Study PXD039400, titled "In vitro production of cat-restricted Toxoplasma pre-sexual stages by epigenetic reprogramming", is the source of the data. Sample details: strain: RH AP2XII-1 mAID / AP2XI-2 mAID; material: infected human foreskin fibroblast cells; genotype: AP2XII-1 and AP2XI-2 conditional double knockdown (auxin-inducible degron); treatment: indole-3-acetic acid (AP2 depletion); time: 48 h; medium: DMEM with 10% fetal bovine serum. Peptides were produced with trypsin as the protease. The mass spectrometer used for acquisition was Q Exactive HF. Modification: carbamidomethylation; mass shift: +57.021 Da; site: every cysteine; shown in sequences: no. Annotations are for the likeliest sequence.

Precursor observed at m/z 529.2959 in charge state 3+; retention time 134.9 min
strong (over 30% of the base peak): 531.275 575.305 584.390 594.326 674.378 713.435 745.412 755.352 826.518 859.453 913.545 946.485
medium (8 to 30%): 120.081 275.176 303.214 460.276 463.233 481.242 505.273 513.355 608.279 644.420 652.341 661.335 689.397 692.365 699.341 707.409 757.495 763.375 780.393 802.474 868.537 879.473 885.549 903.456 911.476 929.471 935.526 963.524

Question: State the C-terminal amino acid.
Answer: K, that is, lysine.

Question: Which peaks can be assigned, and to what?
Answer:
m/z 303.214: y2 +RK
m/z 505.273: y4 +SD
m/z 652.341: y5 +F
m/z 780.393: y6 +Q
m/z 879.473: y7 +V
m/z 481.242: b4
m/z 594.326: b5 +L
m/z 707.409: b6 +L
m/z 763.375: y6-NH3
m/z 463.233: b4-H2O
m/z 689.397: b6-H2O
m/z 120.081: imm. F

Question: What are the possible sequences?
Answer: [Acetyl]-SHTILLVQFSDRK
Confidence: 0.99